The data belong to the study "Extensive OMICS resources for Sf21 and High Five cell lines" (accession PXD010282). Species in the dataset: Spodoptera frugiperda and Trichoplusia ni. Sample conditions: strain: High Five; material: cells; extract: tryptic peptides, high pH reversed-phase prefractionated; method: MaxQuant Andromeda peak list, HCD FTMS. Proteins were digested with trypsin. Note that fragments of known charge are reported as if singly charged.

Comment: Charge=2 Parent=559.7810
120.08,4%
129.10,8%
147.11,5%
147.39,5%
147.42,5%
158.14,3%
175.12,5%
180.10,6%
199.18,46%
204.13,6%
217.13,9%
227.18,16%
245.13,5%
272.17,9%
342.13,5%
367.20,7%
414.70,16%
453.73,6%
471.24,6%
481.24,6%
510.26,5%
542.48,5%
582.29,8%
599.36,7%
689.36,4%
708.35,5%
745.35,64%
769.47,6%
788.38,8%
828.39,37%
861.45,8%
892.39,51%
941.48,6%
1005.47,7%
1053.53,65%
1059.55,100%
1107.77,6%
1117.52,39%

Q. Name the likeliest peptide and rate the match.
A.
#1 ILM[Oxidation]YTNYGK, confident, 99%

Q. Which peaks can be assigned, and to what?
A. 745.35: y6, 892.39: y7, 199.18: a2, 828.39: y7-64, 227.18: b2, 582.29: y5, 129.10: y1-18, 1005.47: y8, 367.20: y3, 204.13: y2, 941.48: y8-64, 481.24: y4, 147.11: y1